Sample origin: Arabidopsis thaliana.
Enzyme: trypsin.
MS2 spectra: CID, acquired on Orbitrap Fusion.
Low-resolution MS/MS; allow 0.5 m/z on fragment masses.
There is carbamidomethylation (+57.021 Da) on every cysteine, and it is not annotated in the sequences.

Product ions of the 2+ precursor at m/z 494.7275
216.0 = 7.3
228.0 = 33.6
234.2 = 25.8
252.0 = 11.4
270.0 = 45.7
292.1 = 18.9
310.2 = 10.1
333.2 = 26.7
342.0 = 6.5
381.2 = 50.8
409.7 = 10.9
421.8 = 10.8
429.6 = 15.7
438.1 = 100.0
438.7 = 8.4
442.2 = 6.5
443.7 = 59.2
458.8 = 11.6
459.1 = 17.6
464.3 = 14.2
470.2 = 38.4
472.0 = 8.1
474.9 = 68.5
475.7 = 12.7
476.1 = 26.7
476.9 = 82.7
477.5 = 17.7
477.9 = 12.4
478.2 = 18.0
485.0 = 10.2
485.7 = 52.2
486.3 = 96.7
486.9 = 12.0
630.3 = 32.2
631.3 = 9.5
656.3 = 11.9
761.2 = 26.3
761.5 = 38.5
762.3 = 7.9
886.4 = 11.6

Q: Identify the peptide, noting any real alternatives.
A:
  LNMCHGTR, probability 99%

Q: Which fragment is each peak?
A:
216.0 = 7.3 none
228.0 = 33.6 b2+
234.2 = 25.8 none
252.0 = 11.4 none
270.0 = 45.7 none
292.1 = 18.9 none
310.2 = 10.1 none
333.2 = 26.7 y3+
342.0 = 6.5 b3-NH3+
381.2 = 50.8 y6++
409.7 = 10.9 none
421.8 = 10.8 none
429.6 = 15.7 none
438.1 = 100.0 y7++
438.7 = 8.4 none
442.2 = 6.5 none
443.7 = 59.2 none
458.8 = 11.6 none
459.1 = 17.6 none
464.3 = 14.2 none
470.2 = 38.4 y4+
472.0 = 8.1 none
474.9 = 68.5 none
475.7 = 12.7 none
476.1 = 26.7 none
476.9 = 82.7 none
477.5 = 17.7 none
477.9 = 12.4 none
478.2 = 18.0 none
485.0 = 10.2 none
485.7 = 52.2 prec-H2O++
486.3 = 96.7 none
486.9 = 12.0 none
630.3 = 32.2 y5+
631.3 = 9.5 y5+ isotope
656.3 = 11.9 b5+
761.2 = 26.3 none
761.5 = 38.5 y6+
762.3 = 7.9 y6+ isotope
886.4 = 11.6 none

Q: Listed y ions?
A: y3, y4, y5, y6 and y7.

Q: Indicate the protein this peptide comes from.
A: Plastidial pyruvate kinase 1, chloroplastic (PKP1, Q9LIK0), residues 148 to 155 (shared; other genes: 3).